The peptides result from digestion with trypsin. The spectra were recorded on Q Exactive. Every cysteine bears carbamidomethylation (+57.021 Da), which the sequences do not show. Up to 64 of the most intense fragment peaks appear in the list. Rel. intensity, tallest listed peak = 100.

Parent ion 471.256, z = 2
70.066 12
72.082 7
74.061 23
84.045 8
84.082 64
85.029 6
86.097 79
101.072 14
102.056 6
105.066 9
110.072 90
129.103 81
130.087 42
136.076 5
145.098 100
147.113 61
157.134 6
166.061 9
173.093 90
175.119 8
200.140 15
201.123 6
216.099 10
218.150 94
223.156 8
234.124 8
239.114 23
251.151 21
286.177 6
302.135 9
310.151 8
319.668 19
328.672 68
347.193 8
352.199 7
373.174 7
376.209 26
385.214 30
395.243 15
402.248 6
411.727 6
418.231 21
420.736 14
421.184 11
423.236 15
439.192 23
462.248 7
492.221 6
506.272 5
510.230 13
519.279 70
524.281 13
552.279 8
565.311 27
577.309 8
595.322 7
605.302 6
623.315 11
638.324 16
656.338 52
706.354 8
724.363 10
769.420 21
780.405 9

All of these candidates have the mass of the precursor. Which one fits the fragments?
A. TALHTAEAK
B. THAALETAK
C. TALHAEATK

Chosen: A (TALHTAEAK). b and y ions that find a matching peak: 16 for A, 8 for B and 11 for C.

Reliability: confident
Peak annotations: 74.061 a1 | 84.045 immonium E-H2O | 84.082 immonium K-NH3 | 86.097 immonium L/I | 102.056 immonium E | 110.072 immonium H | 129.103 y1-H2O | 130.087 y1-NH3 | 145.098 a2 | 147.113 y1 | 173.093 b2 | 200.140 y2-H2O | 201.123 y2-NH3 | 218.150 y2 | 223.156 int(LH-CO) | 239.114 int(HT) | 251.151 int(LH) | 286.177 b3 | 302.135 int(TAE) | 310.151 int(HTA) | 319.668 y6-H2O++ | 328.672 y6++ | 347.193 y3 | 352.199 int(LHT) | 373.174 int(TAEA) | 376.209 y7-H2O++ | 385.214 y7++ | 395.243 a4 | 411.727 y8-H2O++ | 418.231 y4 | 420.736 y8++ | 423.236 b4 | 439.192 int(HTAE) | 462.248 precursor-H2O++ | 506.272 b5-H2O | 519.279 y5 | 524.281 b5 | 577.309 b6-H2O | 595.322 b6 | 638.324 y6-H2O | 656.338 y6 | 706.354 b7-H2O | 724.363 b7 | 769.420 y7